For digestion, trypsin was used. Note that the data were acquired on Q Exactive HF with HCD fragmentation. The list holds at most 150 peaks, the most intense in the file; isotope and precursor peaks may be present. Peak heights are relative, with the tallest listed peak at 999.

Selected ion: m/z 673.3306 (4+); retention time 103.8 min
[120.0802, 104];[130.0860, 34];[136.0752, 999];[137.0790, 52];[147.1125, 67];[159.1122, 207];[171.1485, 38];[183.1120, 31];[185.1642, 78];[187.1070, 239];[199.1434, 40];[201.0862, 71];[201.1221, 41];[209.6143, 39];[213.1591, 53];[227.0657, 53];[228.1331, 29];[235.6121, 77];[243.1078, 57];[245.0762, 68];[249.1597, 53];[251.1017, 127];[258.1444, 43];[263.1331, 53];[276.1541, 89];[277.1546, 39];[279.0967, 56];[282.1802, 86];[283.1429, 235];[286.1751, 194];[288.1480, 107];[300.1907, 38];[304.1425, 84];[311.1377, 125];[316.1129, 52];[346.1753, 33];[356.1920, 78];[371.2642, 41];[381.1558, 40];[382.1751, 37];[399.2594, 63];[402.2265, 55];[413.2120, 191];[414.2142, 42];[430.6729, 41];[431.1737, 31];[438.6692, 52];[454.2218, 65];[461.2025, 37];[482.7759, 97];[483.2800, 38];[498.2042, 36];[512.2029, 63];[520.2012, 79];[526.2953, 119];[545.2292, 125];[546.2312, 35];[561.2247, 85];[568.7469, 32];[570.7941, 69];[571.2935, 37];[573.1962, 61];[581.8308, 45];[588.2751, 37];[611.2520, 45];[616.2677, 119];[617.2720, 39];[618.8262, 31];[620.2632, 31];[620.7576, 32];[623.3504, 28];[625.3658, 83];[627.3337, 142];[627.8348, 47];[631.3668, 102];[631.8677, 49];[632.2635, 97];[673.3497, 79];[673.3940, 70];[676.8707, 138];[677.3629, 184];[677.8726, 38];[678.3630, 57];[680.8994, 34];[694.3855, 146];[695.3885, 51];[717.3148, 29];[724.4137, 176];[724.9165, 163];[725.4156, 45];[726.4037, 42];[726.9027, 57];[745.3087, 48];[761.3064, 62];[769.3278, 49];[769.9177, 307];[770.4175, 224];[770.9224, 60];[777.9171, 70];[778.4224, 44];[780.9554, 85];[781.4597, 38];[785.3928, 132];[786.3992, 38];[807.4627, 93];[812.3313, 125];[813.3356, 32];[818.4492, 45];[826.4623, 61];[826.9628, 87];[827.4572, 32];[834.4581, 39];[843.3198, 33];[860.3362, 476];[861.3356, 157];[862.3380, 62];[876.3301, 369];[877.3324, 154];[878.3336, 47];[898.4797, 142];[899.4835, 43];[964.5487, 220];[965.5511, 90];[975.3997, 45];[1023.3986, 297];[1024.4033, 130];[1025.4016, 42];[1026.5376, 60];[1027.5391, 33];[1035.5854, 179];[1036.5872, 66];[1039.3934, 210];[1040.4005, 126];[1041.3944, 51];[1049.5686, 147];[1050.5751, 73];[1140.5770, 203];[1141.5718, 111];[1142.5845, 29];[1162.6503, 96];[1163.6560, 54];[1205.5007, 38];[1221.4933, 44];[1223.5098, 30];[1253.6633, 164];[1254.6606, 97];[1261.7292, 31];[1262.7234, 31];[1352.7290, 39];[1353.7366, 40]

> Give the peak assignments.
147.11 -> y1; 276.15 -> y2; 413.21 -> y3; 526.30 -> y4; 625.37 -> y5; 785.39 -> y6; 898.48 -> y7; 1026.54 -> y8; 1140.58 -> y9; 570.79 -> y9++; 1253.66 -> y10; 627.33 -> y10++; 1352.73 -> y11; 676.87 -> y11++; 726.40 -> y12++; 769.92 -> y13++; 826.46 -> y14++; 304.14 -> b2; 561.22 -> b4; 632.26 -> b5; 761.31 -> b6; 381.16 -> b6++; 876.33 -> b7; 438.67 -> b7++; 1039.39 -> b8; 520.20 -> b8++; 620.26 -> b10++; 130.09 -> y1-NH3; 258.14 -> y2-H2O; 618.83 -> y10-NH3++; 812.33 -> b7-CH4SO; 975.40 -> b8-CH4SO; 1221.49 -> b10-H2O; 611.25 -> b10-H2O++; 159.11 -> int. SV-CO; 171.15 -> int. VV-CO; 183.11 -> int. LS-H2O; 185.16 -> int. VL-CO; 187.11 -> int. SV; 199.14 -> int. VV; 201.09 -> int. AE; 201.12 -> int. LS; 213.16 -> int. VL; 227.07 -> int. ED-H2O; 228.13 -> int. LN; 243.11 -> int. NQ; 245.08 -> int. ED; 249.16 -> int. YL-CO; 251.10 -> int. DY-CO; 277.15 -> int. YL; 279.10 -> int. DY; 282.18 -> int. LSV-H2O; 286.18 -> int. SVV; 300.19 -> int. LSV; 316.11 -> int. AED; 356.19 -> int. LNQ; 399.26 -> int. LSVV; 573.20 -> int. PC[Carbamidomethyl]AED; 136.08 -> imm Y; 137.08 -> imm Y M+1; 414.21 -> y3 M+1; 571.29 -> y9++ M+1; 627.83 -> y10++ M+1; 726.90 -> y12++ M+1; 770.42 -> y13++ M+1; 770.92 -> y13++ M+2; 786.40 -> y6 M+1; 813.34 -> b7-CH4SO M+1; 826.96 -> y14++ M+1; 827.46 -> y14++ M+2; 877.33 -> b7 M+1; 878.33 -> b7 M+2; 899.48 -> y7 M+1; 1027.54 -> y8 M+1; 1040.40 -> b8 M+1; 1141.57 -> y9 M+1; 1142.58 -> y9 M+2; 1254.66 -> y10 M+1; 1353.74 -> y11 M+1

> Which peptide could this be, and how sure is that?
RM[Oxidation]PC[Carbamidomethyl]AEDYLSVVLNQLC[Carbamidomethyl]VLHEK
Confidence in the match: 99%

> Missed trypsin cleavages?
Missed cleavage count: 1; located after R1.

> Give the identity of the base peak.
m/z 136.0752 is assigned as imm Y, that is, the immonium ion of tyrosine.

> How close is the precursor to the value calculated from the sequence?
The calculated m/z comes out at 673.3329, for an error of -3.5 ppm.